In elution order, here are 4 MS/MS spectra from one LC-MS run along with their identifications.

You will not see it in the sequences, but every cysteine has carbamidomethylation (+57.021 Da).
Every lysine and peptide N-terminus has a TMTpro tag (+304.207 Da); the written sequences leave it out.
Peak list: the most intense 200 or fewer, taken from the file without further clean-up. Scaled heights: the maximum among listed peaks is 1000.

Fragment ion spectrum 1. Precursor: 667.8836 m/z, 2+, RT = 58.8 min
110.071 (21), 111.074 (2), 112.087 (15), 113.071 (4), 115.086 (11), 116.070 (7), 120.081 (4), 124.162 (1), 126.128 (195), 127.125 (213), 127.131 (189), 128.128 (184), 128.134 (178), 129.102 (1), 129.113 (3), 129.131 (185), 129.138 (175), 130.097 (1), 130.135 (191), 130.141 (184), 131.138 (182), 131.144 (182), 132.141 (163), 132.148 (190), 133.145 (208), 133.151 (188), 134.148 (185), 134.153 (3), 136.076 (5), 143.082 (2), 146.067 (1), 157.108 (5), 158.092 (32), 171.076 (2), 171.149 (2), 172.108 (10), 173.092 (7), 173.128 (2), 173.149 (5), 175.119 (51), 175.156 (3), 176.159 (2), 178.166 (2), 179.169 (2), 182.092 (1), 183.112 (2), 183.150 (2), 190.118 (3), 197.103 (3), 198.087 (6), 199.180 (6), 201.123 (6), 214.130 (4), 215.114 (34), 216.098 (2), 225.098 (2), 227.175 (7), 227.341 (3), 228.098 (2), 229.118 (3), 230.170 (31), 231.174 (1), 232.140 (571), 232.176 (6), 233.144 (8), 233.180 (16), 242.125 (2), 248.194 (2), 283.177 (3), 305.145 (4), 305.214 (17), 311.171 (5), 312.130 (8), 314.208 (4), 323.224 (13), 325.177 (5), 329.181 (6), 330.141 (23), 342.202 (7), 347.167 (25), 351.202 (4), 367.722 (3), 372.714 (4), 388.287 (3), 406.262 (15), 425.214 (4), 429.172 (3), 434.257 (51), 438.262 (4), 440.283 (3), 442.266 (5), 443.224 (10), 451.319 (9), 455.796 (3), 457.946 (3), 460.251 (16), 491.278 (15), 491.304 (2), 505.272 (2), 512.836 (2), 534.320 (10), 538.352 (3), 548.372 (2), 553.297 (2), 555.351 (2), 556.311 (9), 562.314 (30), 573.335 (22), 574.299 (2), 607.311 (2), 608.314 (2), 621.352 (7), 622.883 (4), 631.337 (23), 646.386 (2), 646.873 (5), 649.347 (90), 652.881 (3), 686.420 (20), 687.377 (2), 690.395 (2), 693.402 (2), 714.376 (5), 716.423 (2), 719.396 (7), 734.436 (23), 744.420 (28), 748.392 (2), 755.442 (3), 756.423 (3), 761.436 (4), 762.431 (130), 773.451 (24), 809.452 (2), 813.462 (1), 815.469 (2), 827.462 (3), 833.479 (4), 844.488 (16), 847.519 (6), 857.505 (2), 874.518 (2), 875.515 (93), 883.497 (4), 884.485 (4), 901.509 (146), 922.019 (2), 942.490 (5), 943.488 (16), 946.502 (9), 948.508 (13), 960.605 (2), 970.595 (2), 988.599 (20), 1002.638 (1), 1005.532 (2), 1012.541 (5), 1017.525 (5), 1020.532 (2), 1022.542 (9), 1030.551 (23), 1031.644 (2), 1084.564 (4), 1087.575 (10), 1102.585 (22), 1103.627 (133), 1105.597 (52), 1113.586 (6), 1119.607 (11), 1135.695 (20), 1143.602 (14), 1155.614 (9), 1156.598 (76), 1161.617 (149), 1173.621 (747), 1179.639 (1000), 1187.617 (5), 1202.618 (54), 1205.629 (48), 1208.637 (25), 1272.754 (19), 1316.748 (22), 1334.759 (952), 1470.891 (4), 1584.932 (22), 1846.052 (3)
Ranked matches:
- EGASILLDGR [99%]
Formula: C51[13C]7H100N14[15N]2O19
Monoisotopic mass: 1333.7526 Da
Backbone bonds with an ion: 9 of 9
From protein: Methylmalonate-semialdehyde/malonate-semialdehyde dehydrogenase [acylating], mitochondrial (Aldh6a1, Q02253)
Residues: 377-386
Neutral mass: 1333.753 Da
Explained peaks:
1334.759  parent
232.140  y2
127.125  reporter
133.145  reporter
126.128  reporter
130.135  reporter
132.148  reporter
127.131  reporter
133.151  reporter
129.131  reporter
134.148  reporter
128.128  reporter
130.141  reporter
131.144  reporter
131.138  reporter
128.134  reporter
129.138  reporter
132.141  reporter
901.509  y9
1103.627  b8
762.431  b5
875.515  b6
649.347  b4
175.119  y1
434.257  b1
215.114  y2-NH3
158.092  y1-NH3
562.314  b3
744.420  b5-H2O
347.167  y3
773.451  y7
734.436  a5
631.337  b4-H2O
330.141  y3-NH3
573.335  y5
988.599  b7
686.420  y6
305.214  cleaved tag
844.488  y8
460.251  y4
406.262  a1
112.087  imm(R-NH3)
491.278  b2
534.320  a3
443.224  y4-NH3
556.311  y5-NH3
233.144  y2+i
621.352  a4
342.202  LLD internal
847.519  a6
329.181  GASI internal
198.087  GAS-H2O internal
157.108  y1-H2O
314.208  SIL internal
884.485  y9-NH3
883.497  y9-H2O
214.130  y2-H2O
755.442  y7-H2O
129.113  imm(R)
827.462  y8-NH3
134.153  reporter
756.423  y7-NH3
857.505  b6-H2O
216.098  GAS internal
960.605  a7
970.595  b7-H2O

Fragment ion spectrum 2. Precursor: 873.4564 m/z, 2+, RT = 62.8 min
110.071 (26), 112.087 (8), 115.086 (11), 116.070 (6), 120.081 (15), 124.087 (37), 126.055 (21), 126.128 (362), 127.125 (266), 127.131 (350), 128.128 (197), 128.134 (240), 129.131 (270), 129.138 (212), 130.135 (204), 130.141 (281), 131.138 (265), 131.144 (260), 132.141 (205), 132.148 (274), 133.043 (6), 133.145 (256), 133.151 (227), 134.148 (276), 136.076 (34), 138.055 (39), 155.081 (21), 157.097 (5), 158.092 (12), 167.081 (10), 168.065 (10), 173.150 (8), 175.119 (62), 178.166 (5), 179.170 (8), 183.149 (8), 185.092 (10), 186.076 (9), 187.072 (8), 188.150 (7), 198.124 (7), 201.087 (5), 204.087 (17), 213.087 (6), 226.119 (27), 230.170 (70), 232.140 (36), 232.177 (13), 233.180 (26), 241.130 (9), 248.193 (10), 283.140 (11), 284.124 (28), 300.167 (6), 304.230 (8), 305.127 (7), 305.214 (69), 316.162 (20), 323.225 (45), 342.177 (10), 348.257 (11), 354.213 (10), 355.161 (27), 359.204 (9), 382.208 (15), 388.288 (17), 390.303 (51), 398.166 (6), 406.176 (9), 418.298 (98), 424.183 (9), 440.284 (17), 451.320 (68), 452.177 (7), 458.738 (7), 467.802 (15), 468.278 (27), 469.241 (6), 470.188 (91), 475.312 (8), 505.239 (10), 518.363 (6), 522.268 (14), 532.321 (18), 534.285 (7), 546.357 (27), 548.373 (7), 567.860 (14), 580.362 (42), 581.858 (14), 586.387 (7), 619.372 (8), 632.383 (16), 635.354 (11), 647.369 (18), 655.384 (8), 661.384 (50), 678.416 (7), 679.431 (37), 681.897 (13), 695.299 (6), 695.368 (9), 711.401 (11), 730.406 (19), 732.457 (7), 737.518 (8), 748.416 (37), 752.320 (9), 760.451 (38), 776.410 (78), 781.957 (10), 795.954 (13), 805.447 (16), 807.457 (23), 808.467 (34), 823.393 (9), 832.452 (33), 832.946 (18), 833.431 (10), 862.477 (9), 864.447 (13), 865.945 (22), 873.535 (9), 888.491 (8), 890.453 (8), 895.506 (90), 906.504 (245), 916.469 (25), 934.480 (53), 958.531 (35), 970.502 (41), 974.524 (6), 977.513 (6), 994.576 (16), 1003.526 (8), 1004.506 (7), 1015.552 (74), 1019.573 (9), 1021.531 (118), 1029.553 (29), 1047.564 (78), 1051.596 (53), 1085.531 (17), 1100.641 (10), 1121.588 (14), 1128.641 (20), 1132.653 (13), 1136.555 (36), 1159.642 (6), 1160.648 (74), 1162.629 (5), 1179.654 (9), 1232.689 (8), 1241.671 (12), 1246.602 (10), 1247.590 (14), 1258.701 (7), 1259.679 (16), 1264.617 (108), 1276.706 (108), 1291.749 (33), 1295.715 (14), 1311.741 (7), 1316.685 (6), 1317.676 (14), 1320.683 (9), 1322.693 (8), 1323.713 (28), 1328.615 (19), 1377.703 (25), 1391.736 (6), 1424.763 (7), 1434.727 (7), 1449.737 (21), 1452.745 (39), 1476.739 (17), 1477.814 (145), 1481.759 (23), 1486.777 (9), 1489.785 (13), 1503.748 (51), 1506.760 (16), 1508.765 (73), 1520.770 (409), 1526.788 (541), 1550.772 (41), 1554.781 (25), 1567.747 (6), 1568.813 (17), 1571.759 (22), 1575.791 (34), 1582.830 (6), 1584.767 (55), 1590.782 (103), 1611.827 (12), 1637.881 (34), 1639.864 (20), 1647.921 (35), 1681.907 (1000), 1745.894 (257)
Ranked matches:
- IQDDGTLLYTM[Oxidation]R [90%]
Formula: C69[13C]7H125N17[15N]2O25S
Monoisotopic mass: 1744.8990 Da
Backbone bonds with an ion: 11 of 11
From protein: Gamma-aminobutyric acid receptor subunit alpha-2 (Gabra2, P23576)
Residues: 148-159
Neutral mass: 1744.898 Da
Explained peaks:
126.128  reporter
127.131  reporter
130.141  reporter
134.148  reporter
132.148  reporter
129.131  reporter
127.125  reporter
131.138  reporter
131.144  reporter
133.145  reporter
906.504  y8-CH4SO
128.134  reporter
133.151  reporter
129.138  reporter
132.141  reporter
130.135  reporter
128.128  reporter
1021.531  y9-CH4SO
1264.617  y11-CH4SO
418.298  b1
1047.564  b7
776.410  b4
1160.648  b8
305.214  cleaved tag
175.119  y1
934.480  b6
390.303  a1
661.384  b3
970.502  y8
748.416  a4
1136.555  y10-CH4SO
136.076  imm(Y)
1029.553  b7-H2O
1323.713  b9
546.357  b2
1554.781  b11-NH3
916.469  b6-H2O
1328.615  y11
1085.531  y9
522.268  y4-CH4SO
1295.715  a9
864.447  parent-H2O^2
1132.653  a8
158.092  y1-NH3
635.354  y5-CH4SO
833.431  b5
359.204  y3-CH4SO
1019.573  a7
406.176  y3-NH3
112.087  imm(R-NH3)
305.127  y2-NH3
1424.763  b10
518.363  a2

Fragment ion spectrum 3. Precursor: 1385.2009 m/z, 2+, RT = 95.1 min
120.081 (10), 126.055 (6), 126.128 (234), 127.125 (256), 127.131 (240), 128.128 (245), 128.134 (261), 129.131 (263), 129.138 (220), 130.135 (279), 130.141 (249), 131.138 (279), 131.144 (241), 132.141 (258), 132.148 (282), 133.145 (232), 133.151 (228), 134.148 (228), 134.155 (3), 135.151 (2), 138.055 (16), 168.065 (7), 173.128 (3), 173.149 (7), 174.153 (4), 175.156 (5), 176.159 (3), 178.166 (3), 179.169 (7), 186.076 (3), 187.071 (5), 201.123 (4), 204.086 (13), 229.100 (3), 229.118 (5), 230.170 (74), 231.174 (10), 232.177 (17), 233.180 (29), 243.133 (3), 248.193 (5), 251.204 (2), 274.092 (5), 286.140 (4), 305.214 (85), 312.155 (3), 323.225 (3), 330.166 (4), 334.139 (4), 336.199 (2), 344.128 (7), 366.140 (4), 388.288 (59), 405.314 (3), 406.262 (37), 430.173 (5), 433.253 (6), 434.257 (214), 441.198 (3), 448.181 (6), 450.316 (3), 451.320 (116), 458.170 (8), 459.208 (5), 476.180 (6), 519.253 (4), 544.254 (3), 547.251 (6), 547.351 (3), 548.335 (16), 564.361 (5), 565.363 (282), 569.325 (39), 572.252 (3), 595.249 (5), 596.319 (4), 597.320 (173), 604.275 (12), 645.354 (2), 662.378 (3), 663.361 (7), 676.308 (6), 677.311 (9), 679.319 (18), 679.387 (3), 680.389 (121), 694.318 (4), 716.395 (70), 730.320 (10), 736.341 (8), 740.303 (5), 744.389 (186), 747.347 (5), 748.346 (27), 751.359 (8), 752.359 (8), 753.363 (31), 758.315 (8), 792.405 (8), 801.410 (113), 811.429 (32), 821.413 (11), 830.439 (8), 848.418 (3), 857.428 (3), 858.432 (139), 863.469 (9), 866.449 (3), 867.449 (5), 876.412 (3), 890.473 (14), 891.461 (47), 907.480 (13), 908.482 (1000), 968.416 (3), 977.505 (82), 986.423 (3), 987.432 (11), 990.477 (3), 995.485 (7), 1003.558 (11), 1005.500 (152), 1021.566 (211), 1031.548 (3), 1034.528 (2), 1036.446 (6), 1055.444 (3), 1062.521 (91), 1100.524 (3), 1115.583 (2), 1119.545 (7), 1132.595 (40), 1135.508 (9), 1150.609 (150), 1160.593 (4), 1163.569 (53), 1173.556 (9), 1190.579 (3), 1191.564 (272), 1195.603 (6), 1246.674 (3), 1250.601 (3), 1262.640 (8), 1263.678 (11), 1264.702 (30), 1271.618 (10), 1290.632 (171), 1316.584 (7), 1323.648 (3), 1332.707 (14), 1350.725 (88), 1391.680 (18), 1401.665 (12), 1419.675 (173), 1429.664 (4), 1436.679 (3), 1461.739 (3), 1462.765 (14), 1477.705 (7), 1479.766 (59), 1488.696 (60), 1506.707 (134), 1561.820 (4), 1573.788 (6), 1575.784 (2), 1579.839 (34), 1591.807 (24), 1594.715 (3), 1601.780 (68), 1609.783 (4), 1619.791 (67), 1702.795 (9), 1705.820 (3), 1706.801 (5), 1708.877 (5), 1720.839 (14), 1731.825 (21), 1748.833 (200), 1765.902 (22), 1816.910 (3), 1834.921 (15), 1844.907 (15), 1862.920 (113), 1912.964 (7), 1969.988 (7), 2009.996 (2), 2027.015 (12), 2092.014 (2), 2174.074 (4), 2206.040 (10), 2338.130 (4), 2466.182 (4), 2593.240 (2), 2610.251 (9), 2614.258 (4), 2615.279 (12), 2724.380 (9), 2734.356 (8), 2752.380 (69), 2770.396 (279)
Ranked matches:
- EYFGGFGEVESIELPMDNK [99%]
Formula: C113[13C]14H191N23[15N]4O39S
Monoisotopic mass: 2768.3864 Da
Backbone bonds with an ion: 18 of 18
Neutral mass: 2768.387 Da
Explained peaks:
908.482  y5
132.148  reporter
565.363  y2
131.138  reporter
130.135  reporter
1191.564  b8
129.131  reporter
128.134  reporter
132.141  reporter
127.125  reporter
130.141  reporter
128.128  reporter
131.144  reporter
127.131  reporter
126.128  reporter
133.145  reporter
133.151  reporter
134.148  reporter
129.138  reporter
434.257  b1
1021.566  y6
1748.833  b13
744.389  b3
1419.675  b10
597.320  b2
1290.632  b9
1005.500  b6
1150.609  y7
858.432  b5
1506.707  b11
680.389  y3
451.320  y1
801.410  b4
1062.521  b7
1350.725  y9
305.214  cleaved tag
977.505  a6
716.395  a3
1601.780  b12-H2O
1619.791  b12
1488.696  b11-H2O
1479.766  y10
1163.569  a8
891.461  y5-NH3
1132.595  y7-H2O
569.325  a2
406.262  a1
811.429  y4
1391.680  a10
548.335  y2-NH3
1720.839  a13
1332.707  y9-H2O
890.473  y5-H2O
1401.665  b10-H2O
1003.558  y6-H2O
120.081  imm(F)
1173.556  b8-H2O
1262.640  a9
458.170  PMDN internal
830.439  a5
344.128  PMD internal
663.361  y3-NH3
229.118  EV internal
187.071  GE internal
459.208  ESIE internal
1561.820  y11-NH3
330.166  ESI internal
201.123  SI internal
286.140  GEV internal
334.139  FGE internal
312.155  ESI-H2O internal
173.128  SI-CO internal
1246.674  y8-NH3
243.133  IE internal
547.351  y2-H2O
134.155  reporter
662.378  y3-H2O
229.100  PM internal
1034.528  a7
135.151  reporter

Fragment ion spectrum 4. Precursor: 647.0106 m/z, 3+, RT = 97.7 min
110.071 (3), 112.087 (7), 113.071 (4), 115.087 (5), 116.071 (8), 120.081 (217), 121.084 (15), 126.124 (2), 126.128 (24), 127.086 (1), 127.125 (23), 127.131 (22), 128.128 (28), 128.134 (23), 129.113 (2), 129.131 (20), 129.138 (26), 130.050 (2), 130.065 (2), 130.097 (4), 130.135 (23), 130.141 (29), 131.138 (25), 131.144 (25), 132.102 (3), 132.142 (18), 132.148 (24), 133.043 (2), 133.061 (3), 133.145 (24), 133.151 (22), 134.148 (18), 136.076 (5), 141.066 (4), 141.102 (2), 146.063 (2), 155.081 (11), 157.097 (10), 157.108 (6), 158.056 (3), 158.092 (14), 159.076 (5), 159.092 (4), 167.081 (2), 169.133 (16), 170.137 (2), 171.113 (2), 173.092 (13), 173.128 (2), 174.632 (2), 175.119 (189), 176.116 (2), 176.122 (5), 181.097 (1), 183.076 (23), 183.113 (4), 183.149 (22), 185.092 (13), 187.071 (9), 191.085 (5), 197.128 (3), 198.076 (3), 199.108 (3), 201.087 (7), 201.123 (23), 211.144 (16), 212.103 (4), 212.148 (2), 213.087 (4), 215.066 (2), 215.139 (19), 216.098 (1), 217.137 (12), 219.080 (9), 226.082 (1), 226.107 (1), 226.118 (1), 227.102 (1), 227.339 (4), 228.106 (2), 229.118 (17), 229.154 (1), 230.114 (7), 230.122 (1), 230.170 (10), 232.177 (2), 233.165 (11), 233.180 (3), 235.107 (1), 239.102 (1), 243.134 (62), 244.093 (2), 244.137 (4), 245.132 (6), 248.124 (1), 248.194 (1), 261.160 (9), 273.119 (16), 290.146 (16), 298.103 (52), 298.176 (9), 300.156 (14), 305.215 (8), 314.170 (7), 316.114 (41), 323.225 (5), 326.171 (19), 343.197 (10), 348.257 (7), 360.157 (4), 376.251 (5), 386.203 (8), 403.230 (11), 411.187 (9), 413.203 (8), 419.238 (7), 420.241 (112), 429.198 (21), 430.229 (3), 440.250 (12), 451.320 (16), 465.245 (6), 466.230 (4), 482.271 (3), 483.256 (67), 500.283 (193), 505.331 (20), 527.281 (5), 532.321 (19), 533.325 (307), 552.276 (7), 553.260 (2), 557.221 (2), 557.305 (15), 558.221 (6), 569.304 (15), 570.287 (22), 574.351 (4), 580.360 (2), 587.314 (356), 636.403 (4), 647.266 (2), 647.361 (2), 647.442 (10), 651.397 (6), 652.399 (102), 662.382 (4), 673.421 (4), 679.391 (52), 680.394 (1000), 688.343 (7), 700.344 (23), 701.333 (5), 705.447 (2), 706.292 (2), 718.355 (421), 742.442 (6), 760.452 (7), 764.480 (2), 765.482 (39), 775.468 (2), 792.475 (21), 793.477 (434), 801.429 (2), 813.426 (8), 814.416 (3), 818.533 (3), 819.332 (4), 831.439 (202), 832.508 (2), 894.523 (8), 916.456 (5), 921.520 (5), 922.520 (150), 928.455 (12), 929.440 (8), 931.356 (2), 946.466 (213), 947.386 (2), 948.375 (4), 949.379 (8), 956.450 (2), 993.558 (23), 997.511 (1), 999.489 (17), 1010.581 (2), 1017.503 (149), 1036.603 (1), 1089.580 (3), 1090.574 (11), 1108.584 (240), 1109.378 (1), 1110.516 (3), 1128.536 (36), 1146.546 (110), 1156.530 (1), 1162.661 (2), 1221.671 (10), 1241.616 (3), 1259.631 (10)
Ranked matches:
- DLFIEADLMSPLDR [99%]
Formula: C80[13C]7H140N18[15N]2O27S
Monoisotopic mass: 1938.0093 Da
Backbone bonds with an ion: 13 of 13
From protein: Vacuolar protein sorting-associated protein 33B (Vps33b, Q63616)
Residues: 38-51
Neutral mass: 1938.010 Da
Explained peaks:
680.394  b3
793.477  b4
718.355  y6
587.314  y5
533.325  b2
1108.584  b7
120.081  imm(F)
946.466  y8
831.439  y7
500.283  y4
175.119  y1
922.520  b5
1017.503  y9
420.241  b1
1146.546  y10
652.399  a3
483.256  y4-NH3
243.134  IE internal
298.103  EAD-H2O internal
316.114  EAD internal
765.482  a4
1128.536  y10-H2O
130.141  reporter
128.128  reporter
129.138  reporter
131.144  reporter
131.138  reporter
132.148  reporter
126.128  reporter
133.145  reporter
201.123  DL-CO internal
183.076  EA-H2O internal
128.134  reporter
127.125  reporter
700.344  y6-H2O
993.558  b6
130.135  reporter
127.131  reporter
183.149  PL-CO internal
133.151  reporter
570.287  y5-NH3
429.198  IEAD internal
129.131  reporter
505.331  a2
215.139  IE-CO internal
326.171  PLD internal
134.148  reporter
132.142  reporter
229.118  DL internal
999.489  y9-H2O
290.146  y2
273.119  y2-NH3
211.144  PL internal
121.084  imm(F)+i
569.304  y5-H2O
300.156  ADL internal
158.092  y1-NH3
185.092  SP internal
173.092  EA-CO internal
217.137  LM-CO internal
928.455  y8-H2O
1090.574  b7-H2O
403.230  y3
233.165  LF-CO internal
1259.631  y11
157.097  SP-CO internal
1221.671  b8
187.071  AD internal
298.176  SPL internal
261.160  LF internal
219.080  MS internal
305.215  cleaved tag
413.203  SPLD internal
813.426  y7-H2O
929.440  y8-NH3
894.523  a5
386.203  y3-NH3
314.170  IEA internal
112.087  imm(R-NH3)
201.087  EA internal
157.108  y1-H2O
245.132  LM internal
701.333  y6-NH3
176.122  y1+i
159.076  AD-CO internal
191.085  MS-CO internal
662.382  b3-H2O
360.157  DLM internal
244.137  IE internal+i
814.416  y7-NH3
482.271  y4-H2O
1241.616  y11-H2O
775.468  b4-H2O
167.081  SP-H2O internal
212.148  PL internal+i
129.113  imm(R)
126.124  reporter
230.122  DL internal+i

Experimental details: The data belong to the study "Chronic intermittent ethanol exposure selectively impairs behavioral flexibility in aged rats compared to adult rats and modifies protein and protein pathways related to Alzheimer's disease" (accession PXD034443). Origin (species): Rattus norvegicus. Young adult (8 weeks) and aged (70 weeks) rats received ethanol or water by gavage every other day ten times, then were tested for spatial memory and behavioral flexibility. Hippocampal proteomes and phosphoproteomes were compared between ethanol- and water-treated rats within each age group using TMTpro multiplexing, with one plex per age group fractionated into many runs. The sample: material: hippocampus; time: young adult (8 weeks old at start); tmt mix: ethanol gavage and water gavage rats; fraction: 21. The peptides result from digestion with trypsin. The instrument was Q Exactive HF.